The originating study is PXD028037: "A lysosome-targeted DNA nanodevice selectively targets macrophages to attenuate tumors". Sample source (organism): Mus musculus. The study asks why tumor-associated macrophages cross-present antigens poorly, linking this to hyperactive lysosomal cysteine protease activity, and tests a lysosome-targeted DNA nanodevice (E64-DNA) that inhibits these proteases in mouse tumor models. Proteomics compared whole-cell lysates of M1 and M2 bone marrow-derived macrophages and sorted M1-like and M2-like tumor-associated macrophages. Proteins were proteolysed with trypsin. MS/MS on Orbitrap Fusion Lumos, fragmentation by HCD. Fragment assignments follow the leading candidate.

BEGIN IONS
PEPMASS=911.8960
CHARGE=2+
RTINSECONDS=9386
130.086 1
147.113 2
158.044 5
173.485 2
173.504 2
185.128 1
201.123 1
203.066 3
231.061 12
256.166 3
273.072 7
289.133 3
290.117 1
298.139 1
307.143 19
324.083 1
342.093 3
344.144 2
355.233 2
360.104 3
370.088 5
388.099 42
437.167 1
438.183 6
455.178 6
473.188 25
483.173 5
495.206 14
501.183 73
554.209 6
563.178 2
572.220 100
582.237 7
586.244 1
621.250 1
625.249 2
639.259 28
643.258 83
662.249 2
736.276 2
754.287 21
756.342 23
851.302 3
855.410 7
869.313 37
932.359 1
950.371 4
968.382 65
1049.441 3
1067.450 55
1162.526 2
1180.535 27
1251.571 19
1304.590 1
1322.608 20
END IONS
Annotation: no ion series assigned
Candidate: none found
Neutral mass: 1821.777 Da